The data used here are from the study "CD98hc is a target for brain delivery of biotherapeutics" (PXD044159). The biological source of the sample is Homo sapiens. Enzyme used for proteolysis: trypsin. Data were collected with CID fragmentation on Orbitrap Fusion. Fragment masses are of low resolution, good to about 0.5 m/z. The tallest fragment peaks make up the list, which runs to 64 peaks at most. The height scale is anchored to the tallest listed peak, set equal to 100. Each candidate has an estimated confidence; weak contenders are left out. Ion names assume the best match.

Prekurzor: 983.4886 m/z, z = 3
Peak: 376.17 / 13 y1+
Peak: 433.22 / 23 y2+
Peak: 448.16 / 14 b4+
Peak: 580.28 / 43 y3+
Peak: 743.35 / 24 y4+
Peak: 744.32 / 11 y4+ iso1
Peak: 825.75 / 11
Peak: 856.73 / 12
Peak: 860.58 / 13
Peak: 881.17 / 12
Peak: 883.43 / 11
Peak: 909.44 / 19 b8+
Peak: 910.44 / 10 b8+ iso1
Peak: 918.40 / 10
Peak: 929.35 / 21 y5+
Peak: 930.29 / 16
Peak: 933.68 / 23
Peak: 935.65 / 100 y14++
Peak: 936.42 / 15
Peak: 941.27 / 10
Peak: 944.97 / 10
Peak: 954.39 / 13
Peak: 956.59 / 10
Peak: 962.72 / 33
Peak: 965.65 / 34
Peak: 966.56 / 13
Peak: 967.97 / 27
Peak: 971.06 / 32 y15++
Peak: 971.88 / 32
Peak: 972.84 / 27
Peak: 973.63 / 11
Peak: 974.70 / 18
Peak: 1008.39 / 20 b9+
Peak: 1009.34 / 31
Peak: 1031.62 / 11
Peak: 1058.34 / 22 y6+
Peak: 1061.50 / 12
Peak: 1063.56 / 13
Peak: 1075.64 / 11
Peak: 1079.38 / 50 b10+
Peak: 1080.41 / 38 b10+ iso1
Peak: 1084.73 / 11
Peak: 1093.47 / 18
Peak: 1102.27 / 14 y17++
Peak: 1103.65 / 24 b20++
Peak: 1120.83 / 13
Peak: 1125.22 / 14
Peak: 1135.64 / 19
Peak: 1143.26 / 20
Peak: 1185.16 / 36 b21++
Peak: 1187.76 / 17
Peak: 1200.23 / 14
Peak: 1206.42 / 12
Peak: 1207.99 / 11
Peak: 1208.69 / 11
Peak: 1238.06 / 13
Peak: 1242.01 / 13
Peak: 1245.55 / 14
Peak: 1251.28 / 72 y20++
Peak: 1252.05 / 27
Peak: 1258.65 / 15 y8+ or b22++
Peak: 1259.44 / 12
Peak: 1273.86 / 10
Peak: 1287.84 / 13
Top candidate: NGYIPSNYVAPADSIQAEEWYFGK[+229.1629] (90%)
Mods: a TMT 6/10/11-plex tag on K24; Calculated mass: 2947.4231 Da; Matched intensity: 46%; Bonds covered: 11 of 23; Protein match: Tyrosine-protein kinase Yes (YES1, P07947); Position in protein: 139-162; Species: Homo sapiens; Residues the ladder does not order: N1-I4, P5-N7, P11-E18